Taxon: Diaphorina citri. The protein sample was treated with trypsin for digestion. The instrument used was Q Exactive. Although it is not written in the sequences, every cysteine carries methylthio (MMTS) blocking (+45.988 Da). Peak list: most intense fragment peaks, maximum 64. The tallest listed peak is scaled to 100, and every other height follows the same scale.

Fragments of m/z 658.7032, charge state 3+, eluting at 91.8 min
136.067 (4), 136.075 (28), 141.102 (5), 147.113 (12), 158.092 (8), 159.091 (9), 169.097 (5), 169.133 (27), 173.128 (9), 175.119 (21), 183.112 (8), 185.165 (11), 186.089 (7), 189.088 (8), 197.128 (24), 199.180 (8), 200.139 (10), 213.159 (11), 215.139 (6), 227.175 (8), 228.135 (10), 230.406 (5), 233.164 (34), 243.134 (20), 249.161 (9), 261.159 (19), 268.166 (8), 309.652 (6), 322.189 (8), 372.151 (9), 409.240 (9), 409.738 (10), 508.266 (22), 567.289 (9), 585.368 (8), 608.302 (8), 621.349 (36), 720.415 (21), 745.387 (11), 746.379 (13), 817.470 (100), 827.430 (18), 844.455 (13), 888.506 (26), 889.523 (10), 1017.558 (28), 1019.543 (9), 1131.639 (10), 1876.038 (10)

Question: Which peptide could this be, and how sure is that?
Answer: FIINAGEVLEAPVIWFR
Confidence: 99%

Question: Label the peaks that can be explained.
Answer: 175.119: y1, 322.189: y2, 508.266: y3, 621.349: y4, 720.415: y5, 817.470: y6, 409.240: y6(2+), 888.506: y7, 1017.558: y8, 261.159: b2, 745.387: b7, 844.455: b8, 158.092: y1-NH3, 827.430: b8-NH3, 233.164: a2, 141.102: int(AP-CO), 169.097: int(AP), 169.133: int(PV-CO), 185.165: int(VL-CO), 186.089: int(NA), 197.128: int(PV), 199.180: int(II-CO), 200.139: int(IN-CO), 213.159: int(VL), 215.139: int(LE-CO), 227.175: int(II), 228.135: int(IN), 243.134: int(LE), 268.166: int(APV), 372.151: int(NAGE), 159.091: imm(W)

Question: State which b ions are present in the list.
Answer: b2, b7 and b8.

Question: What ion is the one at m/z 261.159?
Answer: The ion b2 accounts for m/z 261.159: the first 2 residues (FI), charge 1+.